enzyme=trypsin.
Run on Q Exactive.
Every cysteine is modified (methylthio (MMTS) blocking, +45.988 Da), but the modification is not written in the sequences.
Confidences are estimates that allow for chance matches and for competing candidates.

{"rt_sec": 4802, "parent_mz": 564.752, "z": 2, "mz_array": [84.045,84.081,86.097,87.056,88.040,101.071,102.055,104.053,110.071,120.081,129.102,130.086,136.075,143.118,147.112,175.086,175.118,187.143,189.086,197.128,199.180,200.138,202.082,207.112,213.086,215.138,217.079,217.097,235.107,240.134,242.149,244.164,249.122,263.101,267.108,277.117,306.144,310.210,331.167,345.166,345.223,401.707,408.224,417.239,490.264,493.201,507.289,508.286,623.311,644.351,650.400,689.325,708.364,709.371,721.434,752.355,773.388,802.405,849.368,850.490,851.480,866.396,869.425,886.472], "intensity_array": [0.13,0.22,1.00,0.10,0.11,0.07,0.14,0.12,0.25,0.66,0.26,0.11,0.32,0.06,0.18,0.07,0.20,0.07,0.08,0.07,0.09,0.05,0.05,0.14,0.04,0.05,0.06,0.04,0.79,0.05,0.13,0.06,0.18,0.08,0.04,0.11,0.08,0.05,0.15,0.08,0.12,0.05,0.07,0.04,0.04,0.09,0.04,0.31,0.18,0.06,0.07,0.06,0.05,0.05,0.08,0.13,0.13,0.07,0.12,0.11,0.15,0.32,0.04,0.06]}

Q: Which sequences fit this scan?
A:
- DFNEDYGLR, probability 0.99

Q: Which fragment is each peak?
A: 175.118 -> y1+; 345.223 -> y3+; 508.286 -> y4+; 623.311 -> y5+; 752.355 -> y6+; 866.396 -> y7+; 263.101 -> b2+; 849.368 -> y7-NH3+; 88.040 -> a1+; 235.107 -> a2+; 84.045 -> E-H2O immonium; 86.097 -> L/I immonium; 87.056 -> N immonium; 102.055 -> E immonium; 120.081 -> F immonium; 136.075 -> Y immonium

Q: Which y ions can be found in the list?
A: y1, y3, y4, y5, y6 and y7.

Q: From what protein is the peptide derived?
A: ADP-ribosylation factor guanine nucleotide-exchange factor SEC7 (SEC7, P11075), residues 1866 to 1874.